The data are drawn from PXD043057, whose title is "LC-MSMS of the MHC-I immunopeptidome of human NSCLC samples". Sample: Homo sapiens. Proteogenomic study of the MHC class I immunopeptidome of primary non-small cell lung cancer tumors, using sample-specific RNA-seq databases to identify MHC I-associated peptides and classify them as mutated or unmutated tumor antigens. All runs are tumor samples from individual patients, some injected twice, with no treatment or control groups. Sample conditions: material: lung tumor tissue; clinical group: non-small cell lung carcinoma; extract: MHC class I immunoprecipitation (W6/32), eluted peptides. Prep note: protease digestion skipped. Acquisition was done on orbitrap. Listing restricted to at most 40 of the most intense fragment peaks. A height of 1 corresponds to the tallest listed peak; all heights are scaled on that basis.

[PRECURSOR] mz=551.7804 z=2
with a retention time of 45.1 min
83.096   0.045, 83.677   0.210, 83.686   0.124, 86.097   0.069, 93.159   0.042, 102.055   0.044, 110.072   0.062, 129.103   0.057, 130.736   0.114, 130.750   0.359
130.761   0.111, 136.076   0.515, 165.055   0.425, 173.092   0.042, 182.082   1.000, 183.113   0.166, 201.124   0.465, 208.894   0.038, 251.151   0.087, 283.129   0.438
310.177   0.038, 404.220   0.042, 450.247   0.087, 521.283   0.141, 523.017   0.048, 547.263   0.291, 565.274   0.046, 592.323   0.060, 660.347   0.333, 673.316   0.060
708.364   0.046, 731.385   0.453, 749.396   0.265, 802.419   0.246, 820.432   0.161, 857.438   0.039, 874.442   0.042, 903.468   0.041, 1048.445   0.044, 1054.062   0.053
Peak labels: 182.082 -> y1, 283.129 -> y2, 874.442 -> y8, 565.274 -> b5, 749.396 -> b7, 820.432 -> b8, 547.263 -> b5-H2O, 660.347 -> b6-H2O, 731.385 -> b7-H2O, 802.419 -> b8-H2O, 903.468 -> b9-H2O, 102.055 -> a1, 201.124 -> a2, 173.092 -> AT internal, 251.151 -> HL internal, 450.247 -> AQHL internal, 86.097 -> immonium L/I, 110.072 -> immonium H, 136.076 -> immonium Y
Putative peptide: EVAQHLAATY
Posterior probability: 0.99
PTMs: none
Formula: C49H75N13O16
Bond coverage: 5 of 9
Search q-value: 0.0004
Protein match: Glycerol-3-phosphate dehydrogenase, mitochondrial (GPD2, P43304)
Location: 492-501
Taxon: Homo sapiens
Neutral mass: 1101.546 Da
Order not shown by the fragments: E1-V2, A3-H5, L6-A7